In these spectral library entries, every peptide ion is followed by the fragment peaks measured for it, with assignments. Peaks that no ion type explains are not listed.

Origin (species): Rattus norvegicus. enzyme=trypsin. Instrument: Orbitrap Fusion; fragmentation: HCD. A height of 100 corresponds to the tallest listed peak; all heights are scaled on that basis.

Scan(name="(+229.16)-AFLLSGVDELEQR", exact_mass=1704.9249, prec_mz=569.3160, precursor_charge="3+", peakList=[(120.081, 15, "imm F"), (158.093, 6, "y1-17"), (175.119, 22, "y1"), (217.082, 7, "internal DE-28"), (230.171, 32, "cleaved tag"), (245.077, 11, "internal DE"), (273.213, 5, "a1"), (286.152, 10, "y2-17"), (301.208, 23, "b1"), (303.178, 31, "y2"), (414.211, 4, "y3-18"), (420.282, 10, "a2"), (432.222, 13, "y3"), (448.277, 67, "b2"), (533.367, 13, "a3"), (545.306, 27, "y4"), (561.362, 100, "b3"), (646.453, 4, "a4"), (656.339, 6, "y5-18"), (674.349, 28, "y5"), (674.446, 27, "b4"), (761.478, 15, "b5"), (771.366, 4, "y6-18"), (789.376, 51, "y6"), (800.490, 12, "b6-18"), (818.500, 26, "b6"), (888.445, 6, "y7"), (945.466, 12, "y8"), (1032.498, 16, "y9")])
Reliability: 99%

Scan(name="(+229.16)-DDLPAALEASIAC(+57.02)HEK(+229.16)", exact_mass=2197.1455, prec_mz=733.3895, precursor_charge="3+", peakList=[(157.134, 5, "internal AL-28"), (169.097, 5, "internal PA"), (173.128, 6, "internal SI-28"), (185.129, 3, "internal AL"), (201.123, 3, "internal SI"), (215.139, 3, "internal LE-28"), (230.170, 25, "cleaved tag"), (239.114, 3, "internal HE-28"), (240.134, 9, "internal PAA"), (243.134, 12, "internal LE"), (267.109, 3, "internal HE"), (298.097, 7, "internal C(+57.02)H"), (314.171, 4, "internal ALE"), (321.693, 22, "y3^2+"), (345.198, 5, "b1"), (353.219, 3, "internal LPAA"), (369.135, 4, "internal AC(+57.02)H"), (376.277, 46, "y1"), (401.708, 11, "y4^2+"), (437.227, 7, "y5^2+"), (460.225, 58, "b2"), (482.261, 4, "internal PAALE"), (487.309, 5, "y2-18"), (498.178, 3, "internal AC(+57.02)HE"), (505.319, 51, "y2"), (545.314, 4, "a3"), (572.804, 3, "y8^2+"), (573.309, 65, "b3"), (642.379, 37, "y3"), (670.363, 7, "b4"), (713.405, 9, "a5"), (741.399, 61, "b5"), (784.441, 10, "a6"), (802.409, 23, "y4"), (812.436, 100, "b6"), (873.446, 33, "y5"), (925.520, 23, "b7"), (986.529, 9, "y6"), (1054.563, 13, "b8"), (1073.563, 8, "y7"), (1125.600, 6, "b9"), (1144.601, 6, "y8"), (1194.622, 9, "b10-18"), (1212.632, 7, "b10"), (1273.640, 4, "y9")])
Reliability: 99%

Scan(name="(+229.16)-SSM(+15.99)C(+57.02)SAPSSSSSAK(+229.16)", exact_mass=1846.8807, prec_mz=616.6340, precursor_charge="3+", peakList=[(147.077, 12, "internal SS-28"), (157.061, 11, "internal SS-18"), (157.097, 30, "internal PS-28"), (167.082, 15, "internal PS-18"), (175.072, 10, "internal SS"), (185.093, 25, "internal PS"), (230.171, 100, "cleaved tag"), (254.114, 31, "internal PSS-18"), (272.124, 10, "internal PSS"), (317.203, 8, "b1"), (376.278, 71, "y1"), (386.225, 43, "b2-18"), (404.236, 45, "b2"), (447.315, 73, "y2"), (487.272, 14, "b3-64"), (534.347, 76, "y3"), (551.272, 63, "b3"), (621.379, 56, "y4"), (647.305, 23, "b4-64"), (708.411, 41, "y5"), (711.303, 29, "b4"), (734.337, 58, "b5-64"), (770.341, 22, "a5"), (777.428, 10, "y6-18"), (780.323, 20, "b5-18"), (795.443, 29, "y6"), (798.335, 44, "b5"), (805.374, 38, "b6-64"), (841.378, 21, "a6"), (869.373, 56, "b6"), (882.477, 36, "y7"), (961.519, 9, "y8-18"), (979.529, 36, "y8")])
Reliability: 99%

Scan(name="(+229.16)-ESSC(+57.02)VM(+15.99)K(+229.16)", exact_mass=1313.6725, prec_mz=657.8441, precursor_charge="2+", peakList=[(230.170, 24, "cleaved tag"), (331.218, 7, "a1"), (359.213, 12, "b1"), (376.276, 9, "y1"), (418.250, 3, "a2"), (446.245, 5, "b2"), (459.313, 11, "y2-64"), (505.282, 2, "a3"), (533.277, 5, "b3"), (558.382, 3, "y3-64"), (625.845, 100, "p-64^2+"), (665.313, 7, "a4"), (675.297, 1, "b4-18"), (693.308, 12, "b4"), (718.412, 3, "y4-64"), (764.382, 22, "a5"), (792.377, 8, "b5"), (805.444, 3, "y5-64"), (875.414, 4, "b6-64"), (892.476, 8, "y6-64")])
Reliability: 99%